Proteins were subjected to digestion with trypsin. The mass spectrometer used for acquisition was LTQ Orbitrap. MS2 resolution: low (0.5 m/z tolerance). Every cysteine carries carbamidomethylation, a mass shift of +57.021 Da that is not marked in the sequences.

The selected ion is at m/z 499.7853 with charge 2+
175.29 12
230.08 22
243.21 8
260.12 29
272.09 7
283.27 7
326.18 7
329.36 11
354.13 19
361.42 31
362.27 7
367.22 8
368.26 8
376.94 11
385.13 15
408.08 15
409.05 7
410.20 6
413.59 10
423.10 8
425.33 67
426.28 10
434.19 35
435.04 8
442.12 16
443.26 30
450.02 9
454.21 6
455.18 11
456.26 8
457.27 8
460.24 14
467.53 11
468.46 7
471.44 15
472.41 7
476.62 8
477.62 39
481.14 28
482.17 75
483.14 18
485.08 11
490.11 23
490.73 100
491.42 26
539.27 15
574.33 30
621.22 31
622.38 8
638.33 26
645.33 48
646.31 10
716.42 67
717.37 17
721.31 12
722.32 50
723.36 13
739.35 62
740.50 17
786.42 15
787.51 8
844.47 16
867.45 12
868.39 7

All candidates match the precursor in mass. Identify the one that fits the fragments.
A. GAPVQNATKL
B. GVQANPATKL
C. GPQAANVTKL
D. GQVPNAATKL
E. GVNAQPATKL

The peptide is GPQAANVTKL (C). For the b and y ions, the match counts are 7 for A, 7 for B, 17 for C, 7 for D and 8 for E.

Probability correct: 0.99
Fragment ions: precursor-H2O++ (490.73), y7 (716.42), b8 (739.35), b8-NH3 (722.32), y6 (645.33), b9++ (434.19), y3 (361.42), y4-NH3 (443.26), y5 (574.33), y2 (260.12), b7 (638.33), b4 (354.13), b8 isotope (740.50), y7 isotope (717.37), y8 (844.47), y9++ (471.44), b6 (539.27), b5-NH3 (408.08), y4 (460.24), b8-NH3 isotope (723.36), b9 (867.45), b8-H2O (721.31), y6 isotope (646.31), y2-NH3 (243.21), b9 isotope (868.39), b3 (283.27), y3 isotope (362.27), a4 (326.18)